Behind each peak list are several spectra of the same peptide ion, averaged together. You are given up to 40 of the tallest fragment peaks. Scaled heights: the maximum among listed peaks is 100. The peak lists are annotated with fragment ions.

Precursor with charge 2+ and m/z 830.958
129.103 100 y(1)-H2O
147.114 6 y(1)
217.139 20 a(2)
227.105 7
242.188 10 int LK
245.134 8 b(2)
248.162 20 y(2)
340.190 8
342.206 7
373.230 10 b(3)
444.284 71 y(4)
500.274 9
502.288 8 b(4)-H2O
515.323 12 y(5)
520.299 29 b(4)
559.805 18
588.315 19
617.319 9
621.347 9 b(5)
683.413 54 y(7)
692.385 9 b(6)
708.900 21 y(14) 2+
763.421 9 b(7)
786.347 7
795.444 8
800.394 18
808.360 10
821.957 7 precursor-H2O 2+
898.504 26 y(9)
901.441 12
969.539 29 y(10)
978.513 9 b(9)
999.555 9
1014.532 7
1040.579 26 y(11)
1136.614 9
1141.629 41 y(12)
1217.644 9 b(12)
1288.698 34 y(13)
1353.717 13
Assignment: MLKFTAASQPAAPVTK
How sure: 99%
Close rivals: -
Chemical formula: C75H125N19O21S
Theoretical neutral mass: 1659.9018 Da
Intensity explained: 77%

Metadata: Species of origin: Escherichia coli. Fragmentation mode: HCD.